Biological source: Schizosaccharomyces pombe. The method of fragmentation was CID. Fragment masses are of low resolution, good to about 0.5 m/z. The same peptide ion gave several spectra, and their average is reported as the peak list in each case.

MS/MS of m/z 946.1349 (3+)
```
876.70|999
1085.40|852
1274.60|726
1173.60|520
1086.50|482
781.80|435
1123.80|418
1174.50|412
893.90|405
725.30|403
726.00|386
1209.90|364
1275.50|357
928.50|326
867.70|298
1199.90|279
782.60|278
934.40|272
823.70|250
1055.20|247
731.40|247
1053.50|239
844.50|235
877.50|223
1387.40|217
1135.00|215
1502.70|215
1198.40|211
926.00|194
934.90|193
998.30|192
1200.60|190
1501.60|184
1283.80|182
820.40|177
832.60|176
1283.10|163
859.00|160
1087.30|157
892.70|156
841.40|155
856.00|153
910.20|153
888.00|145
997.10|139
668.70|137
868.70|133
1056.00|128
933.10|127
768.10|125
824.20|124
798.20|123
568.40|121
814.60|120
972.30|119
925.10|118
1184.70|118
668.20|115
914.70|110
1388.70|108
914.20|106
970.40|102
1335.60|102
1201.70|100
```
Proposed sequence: SALFATHIEDLHNITSNQLYETYR (firm)
Modifications: none; Chemical formula: C126H190N34O41; Calculated mass: 2835.3828 Da; Intensity explained: 61%; Organism: Schizosaccharomyces pombe; Order taken from the database: S1-A2, A5-T6, L11-H12, S16-N17, T22-R24
Labelled peaks: [(568.40, "y4"), (731.40, "y5"), (844.50, "y6"), (972.30, "y7"), (1173.60, "y9"), (1274.60, "y10"), (1501.60, "y12"), (876.70, "y14^2"), (934.40, "y15^2"), (1055.20, "y17^2"), (1123.80, "y18^2"), (1209.90, "y20^2"), (1283.10, "y21^2"), (856.00, "y21^3"), (893.90, "y22^3"), (841.40, "b8"), (970.40, "b9"), (1085.40, "b10"), (1335.60, "b12"), (668.70, "b12^2"), (725.30, "b13^2"), (781.80, "b14^2"), (832.60, "b15^2"), (933.10, "b17^2"), (997.10, "b18^2"), (1053.50, "b19^2"), (1135.00, "b20^2"), (1199.90, "b21^2"), (1174.50, "y9 M+1"), (1275.50, "y10 M+1"), (1502.70, "y12 M+1")]